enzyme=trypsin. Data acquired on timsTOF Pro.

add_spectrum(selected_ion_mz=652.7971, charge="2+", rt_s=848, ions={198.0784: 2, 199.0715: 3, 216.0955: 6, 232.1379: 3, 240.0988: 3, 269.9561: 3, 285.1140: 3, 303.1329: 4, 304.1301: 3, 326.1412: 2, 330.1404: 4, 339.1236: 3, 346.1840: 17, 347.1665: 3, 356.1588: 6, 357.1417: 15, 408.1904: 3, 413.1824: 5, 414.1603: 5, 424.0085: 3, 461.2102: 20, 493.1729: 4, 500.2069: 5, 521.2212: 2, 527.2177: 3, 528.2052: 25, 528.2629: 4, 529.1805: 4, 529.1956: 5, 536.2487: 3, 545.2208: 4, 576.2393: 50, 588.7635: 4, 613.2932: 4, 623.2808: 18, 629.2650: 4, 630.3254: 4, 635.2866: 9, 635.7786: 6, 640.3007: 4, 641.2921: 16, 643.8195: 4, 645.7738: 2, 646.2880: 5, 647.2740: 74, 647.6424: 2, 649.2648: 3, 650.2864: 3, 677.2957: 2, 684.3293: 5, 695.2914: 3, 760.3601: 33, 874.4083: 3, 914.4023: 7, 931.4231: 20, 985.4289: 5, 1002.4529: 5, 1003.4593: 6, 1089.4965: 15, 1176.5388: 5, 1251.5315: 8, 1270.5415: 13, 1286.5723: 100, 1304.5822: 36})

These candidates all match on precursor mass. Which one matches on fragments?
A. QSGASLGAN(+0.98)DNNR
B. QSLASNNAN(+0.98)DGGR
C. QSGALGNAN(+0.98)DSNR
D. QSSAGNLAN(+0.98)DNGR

D: QSSAGNLAN(+0.98)DNGR. Number of matched b and y ions: 5 for A, 5 for B, 5 for C and 15 for D.

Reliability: 95%
Other candidates: QSSAGNLANDN(+0.98)GR 5%
Assigned peaks (best match): 199.0715 [b2-NH3+], 216.0955 [b2+], 232.1379 [y2+], 285.1140 [b3-H2O+], 303.1329 [b3+], 330.1404 [int SAGN], 346.1840 [y3+], 356.1588 [b4-H2O+], 357.1417 [b4-NH3+], 413.1824 [b5-H2O+], 414.1603 [b5-NH3+], 461.2102 [y4+], 527.2177 [b6-H2O+], 528.2052 [b6-NH3+], 536.2487 [y11-H2O++], 545.2208 [b6+], 576.2393 [y5+], 588.7635 [y12++], 629.2650 [y6-H2O+], 640.3007 [b7-H2O+], 641.2921 [b7-NH3+], 647.2740 [y6+], 760.3601 [y7+], 874.4083 [y8+], 914.4023 [y9-NH3+], 931.4231 [y9+], 985.4289 [y10-NH3+], 1002.4529 [y10+], 1003.4593 [y10+ isotope], 1089.4965 [y11+], 1176.5388 [y12+], 1304.5822 [precursor+]